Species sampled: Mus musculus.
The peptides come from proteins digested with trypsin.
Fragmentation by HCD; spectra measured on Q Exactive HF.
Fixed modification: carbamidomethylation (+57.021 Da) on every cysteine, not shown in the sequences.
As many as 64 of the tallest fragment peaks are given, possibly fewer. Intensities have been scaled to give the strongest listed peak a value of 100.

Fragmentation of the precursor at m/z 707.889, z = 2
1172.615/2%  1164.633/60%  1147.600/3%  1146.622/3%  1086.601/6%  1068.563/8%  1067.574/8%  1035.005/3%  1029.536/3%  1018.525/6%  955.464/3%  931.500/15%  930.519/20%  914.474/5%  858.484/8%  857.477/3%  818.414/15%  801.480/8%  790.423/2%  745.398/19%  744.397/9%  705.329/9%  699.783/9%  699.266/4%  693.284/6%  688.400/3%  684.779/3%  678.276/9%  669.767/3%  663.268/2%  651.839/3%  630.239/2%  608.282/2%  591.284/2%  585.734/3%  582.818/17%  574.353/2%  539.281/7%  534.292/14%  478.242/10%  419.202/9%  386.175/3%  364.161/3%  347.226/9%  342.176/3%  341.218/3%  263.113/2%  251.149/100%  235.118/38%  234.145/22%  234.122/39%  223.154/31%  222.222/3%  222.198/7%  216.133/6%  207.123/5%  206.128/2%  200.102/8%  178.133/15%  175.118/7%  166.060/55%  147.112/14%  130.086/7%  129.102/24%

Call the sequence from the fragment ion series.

The precursor ion at m/z 707.889 carries charge 2+, so its neutral mass is 1413.763 Da.

Beginning at water plus a proton (19.018), read the y ions from the C-terminus:
y1 147.112: +128.094 = K
y2 234.145: +87.033 = S
y3 347.226: +113.081 = L/I
y5 574.353: +227.127 = possibly A + R, or L/I + N, or Q + V
y6 688.400: +114.047 = N
y7 801.480: +113.080 = L/I
y8 930.519: +129.039 = E
y9 1067.574: +137.055 = H
y10 1164.633: +97.059 = P
MH+ exceeds the last y ion by 250.14, corresponding to possibly H + L/I

With a proton (1.007) as the starting point, the b ladder from the N-terminus reads:
b2 251.149: +250.142 = possibly H + L/I
b? 955.464: +704.315 = a gap (residues unknown)
b? 1068.563: +113.099 = L/I
From the final b ion to the full peptide (MH+, water subtracted): 328.20 = a gap (residues unknown)

b 955.464 plus y 574.353 differs from the neutral mass plus two protons by 114.04 = N

From these steps alone: [gap 250.142]PHELNNLLSK. Leu and Ile weigh the same, so both are written L.

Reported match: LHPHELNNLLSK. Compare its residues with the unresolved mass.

250.142: LH, 250.143 by calculation
Whole peptide: calculated 1413.773 Da, measured 1413.763.

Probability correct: 0.99
Ion assignments: 129.102 = y1-H2O; 130.086 = y1-NH3; 147.112 = y1; 207.123 = int HP-CO; 216.133 = y2-H2O; 223.154 = a2; 234.145 = y2; 235.118 = int HP; 251.149 = b2; 341.218 = int NLL; 342.176 = int LNN; 347.226 = y3; 364.161 = int PHE; 478.242 = b8 2+; 534.292 = y9 2+; 574.353 = y5; 582.818 = y10 2+; 591.284 = int PHELN; 688.400 = y6; 705.329 = int PHELNN; 801.480 = y7; 930.519 = y8; 955.464 = b8; 1067.574 = y9; 1068.563 = b9; 1146.622 = y10-H2O; 1147.600 = y10-NH3; 1164.633 = y10